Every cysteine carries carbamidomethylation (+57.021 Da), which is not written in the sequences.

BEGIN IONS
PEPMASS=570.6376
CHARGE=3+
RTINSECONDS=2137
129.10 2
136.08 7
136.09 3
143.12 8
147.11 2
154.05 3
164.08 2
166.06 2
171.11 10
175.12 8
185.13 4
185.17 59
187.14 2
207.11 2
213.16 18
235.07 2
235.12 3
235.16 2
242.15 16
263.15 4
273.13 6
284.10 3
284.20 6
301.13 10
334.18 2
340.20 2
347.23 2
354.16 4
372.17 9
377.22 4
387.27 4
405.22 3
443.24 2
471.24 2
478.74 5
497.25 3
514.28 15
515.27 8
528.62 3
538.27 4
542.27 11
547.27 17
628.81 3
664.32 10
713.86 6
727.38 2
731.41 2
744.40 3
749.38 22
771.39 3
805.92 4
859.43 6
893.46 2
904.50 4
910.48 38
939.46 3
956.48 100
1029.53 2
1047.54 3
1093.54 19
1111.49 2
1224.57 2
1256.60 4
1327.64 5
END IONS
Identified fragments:
y(1) +R 175.12
y(3) +LV 387.27
y(6) +NNE 744.40
y(7) +S(fo) 859.43
y(8) +P 956.48
y(8)^2 478.74
y(9) +H 1093.54
y(9)^2 547.27
y(10) +Y 1256.60
y(10)^2 628.81
y(11) +A 1327.64
y(11)^2 664.32
y(12)^2 +V 713.86
y(13)^2 +A 749.38
y(14)^2 +I 805.92
b(2) +VI 213.16
b(3) +A 284.20
y(6)-NH3 727.38
y(8)-NH3 939.46
y(9)-H2O^2 538.27
a(2) 185.17
internal AV-CO 143.12
internal AV 171.11
internal IA 185.13
internal HP 235.12
internal AVA 242.15
internal YH-CO 273.13
internal YH 301.13
internal AYH 372.17
internal AVAY 405.22
internal VAYH 471.24
Imm-Y 136.08
Candidates:
1. VIAVAYHPS(fo)NNELVR [90%]
Mods: formylation on S9
Chemical formula: C76H120N22O23
Theoretical neutral mass: 1708.8897 Da
Bond coverage: 11 of 14
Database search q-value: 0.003
Protein match: 40S ribosomal protein S8 (FUG_LOCUS541995, A0A2H3FSS2)
Measured neutral mass: 1708.891 Da

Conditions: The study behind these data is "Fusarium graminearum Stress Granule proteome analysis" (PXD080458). The sample under study is from Fusarium graminearum. Digestion protease: trypsin. Instrument of acquisition: Q Exactive.